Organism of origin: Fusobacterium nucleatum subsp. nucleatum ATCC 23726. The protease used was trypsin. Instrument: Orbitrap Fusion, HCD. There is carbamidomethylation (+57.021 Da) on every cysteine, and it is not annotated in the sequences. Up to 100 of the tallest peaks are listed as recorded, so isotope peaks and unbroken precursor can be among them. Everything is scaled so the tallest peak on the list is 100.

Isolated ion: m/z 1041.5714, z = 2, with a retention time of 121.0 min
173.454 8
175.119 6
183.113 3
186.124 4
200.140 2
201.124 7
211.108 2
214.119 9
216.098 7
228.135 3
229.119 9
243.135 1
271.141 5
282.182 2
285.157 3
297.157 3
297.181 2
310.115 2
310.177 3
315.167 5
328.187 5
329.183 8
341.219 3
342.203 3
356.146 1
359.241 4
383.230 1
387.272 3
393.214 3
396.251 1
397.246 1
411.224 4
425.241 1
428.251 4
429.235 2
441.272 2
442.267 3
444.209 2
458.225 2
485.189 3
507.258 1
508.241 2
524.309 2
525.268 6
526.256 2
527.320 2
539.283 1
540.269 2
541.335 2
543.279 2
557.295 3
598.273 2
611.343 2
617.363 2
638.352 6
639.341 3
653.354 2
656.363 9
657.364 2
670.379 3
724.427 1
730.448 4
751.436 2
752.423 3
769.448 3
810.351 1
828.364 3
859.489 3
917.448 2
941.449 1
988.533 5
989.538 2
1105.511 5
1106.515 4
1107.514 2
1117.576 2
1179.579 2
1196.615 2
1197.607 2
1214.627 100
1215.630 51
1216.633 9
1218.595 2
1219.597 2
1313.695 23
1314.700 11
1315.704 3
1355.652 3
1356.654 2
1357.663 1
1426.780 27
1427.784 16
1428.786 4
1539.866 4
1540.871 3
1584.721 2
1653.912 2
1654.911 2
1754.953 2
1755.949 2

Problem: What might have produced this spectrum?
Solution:
* EVVTNILVPEEELTEIVR, near certain

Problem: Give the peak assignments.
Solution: 175.119: y1 +R, 387.272: y3 +IV, 617.363: y5 +TE, 730.448: y6 +L, 859.489: y7 +E, 988.533: y8 +E, 1117.576: y9 +E, 1214.627: y10 +P, 1313.695: y11 +V, 1426.780: y12 +L, 1539.866: y13 +I, 1653.912: y14 +N, 1754.953: y15 +T, 229.119: b2 +EV, 328.187: b3 +V, 429.235: b4 +T, 543.279: b5 +N, 656.363: b6 +I, 769.448: b7 +L, 1196.615: y10-H2O, 211.108: b2-H2O, 310.177: b3-H2O, 411.224: b4-H2O, 525.268: b5-H2O, 526.256: b5-NH3, 638.352: b6-H2O, 639.341: b6-NH3, 751.436: b7-H2O, 752.423: b7-NH3, 201.124: a2, 200.140: int NI-CO, 216.098: int TN, 228.135: int NI, 243.135: int EL, 297.157: int VTN-H2O, 315.167: int VTN, 329.183: int TNI, 341.219: int NIL, 342.203: int EIV, 356.146: int PEE, 428.251: int VTNI, 442.267: int TNIL, 485.189: int PEEE, 598.273: int PEEEL, 657.364: b6 isotope, 989.538: y8 isotope, 1215.630: y10 isotope, 1216.633: y10 2nd isotope, 1314.700: y11 isotope, 1315.704: y11 2nd isotope, 1427.784: y12 isotope, 1428.786: y12 2nd isotope, 1540.871: y13 isotope, 1654.911: y14 isotope, 1755.949: y15 isotope
Probably co-isolated: NVGLFCGNEELNSLTDHIGMGAEWDLAR, 3+, precursor 1040.15. Ions: 214.119: b2, 271.141: b3, 359.241: y3, 917.448: y8, 1105.511: y10, 1218.595: y11, 1355.652: y12